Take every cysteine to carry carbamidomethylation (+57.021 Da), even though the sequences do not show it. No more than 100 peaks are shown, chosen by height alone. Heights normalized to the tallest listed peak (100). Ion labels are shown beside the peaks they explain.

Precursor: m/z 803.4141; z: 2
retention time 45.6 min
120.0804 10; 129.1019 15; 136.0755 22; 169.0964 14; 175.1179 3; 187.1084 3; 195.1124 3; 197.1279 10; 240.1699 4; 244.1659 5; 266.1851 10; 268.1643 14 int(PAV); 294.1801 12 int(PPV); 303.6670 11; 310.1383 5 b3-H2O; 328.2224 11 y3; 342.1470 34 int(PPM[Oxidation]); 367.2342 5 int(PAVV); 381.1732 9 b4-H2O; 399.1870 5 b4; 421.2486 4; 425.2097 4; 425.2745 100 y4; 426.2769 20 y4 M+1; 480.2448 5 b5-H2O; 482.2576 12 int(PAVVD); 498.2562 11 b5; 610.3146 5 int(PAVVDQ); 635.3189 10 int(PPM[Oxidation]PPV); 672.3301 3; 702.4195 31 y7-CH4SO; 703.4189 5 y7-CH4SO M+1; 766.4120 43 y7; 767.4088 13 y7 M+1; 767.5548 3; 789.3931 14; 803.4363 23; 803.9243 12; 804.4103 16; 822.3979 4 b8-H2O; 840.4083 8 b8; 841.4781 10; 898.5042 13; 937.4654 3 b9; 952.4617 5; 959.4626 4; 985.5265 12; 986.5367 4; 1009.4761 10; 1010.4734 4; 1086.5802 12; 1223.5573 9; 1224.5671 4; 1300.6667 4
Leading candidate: ETPAVVDQPPM[Oxidation]PPVI
Probability: 0.90
Mods: oxidation on M11; Calculated mass: 1604.8120 Da; Precursor error: +1.0 ppm; Protein match: Lipopolysaccharide assembly protein A domain-containing protein (WJ96_33550, A0AAW3N369); Neutral mass: 1604.814 Da; Stretches of unproven order: E1-A4, V6-Q8, P10-M11, P13-I15

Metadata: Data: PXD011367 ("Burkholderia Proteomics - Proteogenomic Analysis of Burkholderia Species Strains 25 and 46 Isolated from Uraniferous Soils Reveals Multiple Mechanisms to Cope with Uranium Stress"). Species sampled: Burkholderia sp. H5.7(2011). The sample: strain: SRS-46; genome: SAMN08567954; material: cells; treatment: uranyl nitrate; dose: 1000 µM uranium; time: 1 day; medium: 4 M medium with 0.04% yeast extract. Protein digestion was performed with trypsin. For these measurements the instrument was Q Exactive.